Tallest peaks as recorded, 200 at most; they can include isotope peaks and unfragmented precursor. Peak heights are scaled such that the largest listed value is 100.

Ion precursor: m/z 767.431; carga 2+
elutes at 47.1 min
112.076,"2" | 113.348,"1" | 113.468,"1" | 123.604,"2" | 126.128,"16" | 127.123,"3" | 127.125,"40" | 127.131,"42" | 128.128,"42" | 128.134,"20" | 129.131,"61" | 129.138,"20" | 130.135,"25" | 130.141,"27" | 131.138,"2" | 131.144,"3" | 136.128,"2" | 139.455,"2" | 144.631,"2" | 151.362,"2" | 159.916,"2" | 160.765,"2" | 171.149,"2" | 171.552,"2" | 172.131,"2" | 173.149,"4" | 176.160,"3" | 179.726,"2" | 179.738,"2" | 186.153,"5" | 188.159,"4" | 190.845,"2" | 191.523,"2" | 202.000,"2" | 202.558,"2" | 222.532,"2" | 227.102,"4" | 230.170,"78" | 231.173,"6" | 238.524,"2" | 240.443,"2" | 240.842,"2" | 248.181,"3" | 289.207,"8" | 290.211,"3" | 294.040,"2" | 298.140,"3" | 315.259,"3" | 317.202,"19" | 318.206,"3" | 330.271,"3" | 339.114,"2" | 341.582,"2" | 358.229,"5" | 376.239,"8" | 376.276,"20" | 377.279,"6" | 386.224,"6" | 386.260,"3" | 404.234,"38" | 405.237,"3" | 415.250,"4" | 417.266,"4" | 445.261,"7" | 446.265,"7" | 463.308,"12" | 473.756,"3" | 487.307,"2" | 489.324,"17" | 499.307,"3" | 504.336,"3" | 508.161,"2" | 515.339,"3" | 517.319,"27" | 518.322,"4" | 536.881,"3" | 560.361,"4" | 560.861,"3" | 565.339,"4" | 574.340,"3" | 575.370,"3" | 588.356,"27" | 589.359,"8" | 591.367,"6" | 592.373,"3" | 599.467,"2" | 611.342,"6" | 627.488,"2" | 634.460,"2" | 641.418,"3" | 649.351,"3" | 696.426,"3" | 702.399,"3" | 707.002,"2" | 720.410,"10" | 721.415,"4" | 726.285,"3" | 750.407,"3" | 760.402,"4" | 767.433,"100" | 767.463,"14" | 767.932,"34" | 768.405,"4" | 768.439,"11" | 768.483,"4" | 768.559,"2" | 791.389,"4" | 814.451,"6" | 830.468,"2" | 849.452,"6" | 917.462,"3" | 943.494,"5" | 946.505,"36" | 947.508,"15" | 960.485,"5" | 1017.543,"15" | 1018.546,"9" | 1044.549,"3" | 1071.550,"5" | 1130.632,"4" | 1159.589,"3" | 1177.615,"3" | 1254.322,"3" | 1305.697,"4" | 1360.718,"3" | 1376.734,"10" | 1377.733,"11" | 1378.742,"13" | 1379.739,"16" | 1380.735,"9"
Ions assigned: 376.276 -> y1 +K[TMT6plex], 463.308 -> y2 +S, 591.367 -> y3 +Q, 720.410 -> y4 +E, 849.452 -> y5 +E, 946.505 -> y6 +P, 473.756 -> y6 2+, 1017.543 -> y7 +A, 1130.632 -> y8 +I, 317.202 -> b1 +[TMT6plex]-S, 404.234 -> b2 +S, 517.319 -> b3 +I, 588.356 -> b4 +A, 814.451 -> b6 +PE, 943.494 -> b7 +E, 1071.550 -> b8 +Q, 574.340 -> y3-NH3, 702.399 -> y4-H2O, 386.224 -> b2-H2O, 499.307 -> b3-H2O, 289.207 -> a1, 376.239 -> a2, 489.324 -> a3, 560.361 -> a4, 767.433 -> precursor 2+, 227.102 -> internal-PE, 298.140 -> internal-APE, 230.170 -> tag ion, 126.128 -> tag reporter, 127.123 -> tag reporter, 127.125 -> tag reporter, 127.131 -> tag reporter, 128.128 -> tag reporter, 128.134 -> tag reporter, 129.131 -> tag reporter, 129.138 -> tag reporter, 130.135 -> tag reporter, 130.141 -> tag reporter, 131.138 -> tag reporter, 131.144 -> tag reporter, 231.173 -> tag ion M+1, 290.211 -> a1 M+1, 318.206 -> b1 M+1, 377.279 -> y1 M+1, 405.237 -> b2 M+1, 518.322 -> b3 M+1, 589.359 -> b4 M+1, 592.373 -> y3 M+1, 721.415 -> y4 M+1, 767.932 -> precursor 2+ M+1, 768.439 -> precursor 2+ M+2, 947.508 -> y6 M+1, 1018.546 -> y7 M+1
Candidate: [TMT6plex]-SSIAPEEQSK[TMT6plex]
Conf.: 0.99
Other contenders: -
Elemental formula: C60[13C]8H114N14[15N]2O23
Theoretical neutral mass: 1532.8452 Da
Explained intensity: 76%
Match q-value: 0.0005
Protein's organism: Homo sapiens
Order taken from the database: none

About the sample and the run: Organisms in this study: Homo sapiens and Bos taurus. Experimental condition: strain: HEK293T; material: cells. Digested with trypsin. Spectra were acquired by HCD fragmentation; the instrument was Orbitrap Fusion Lumos.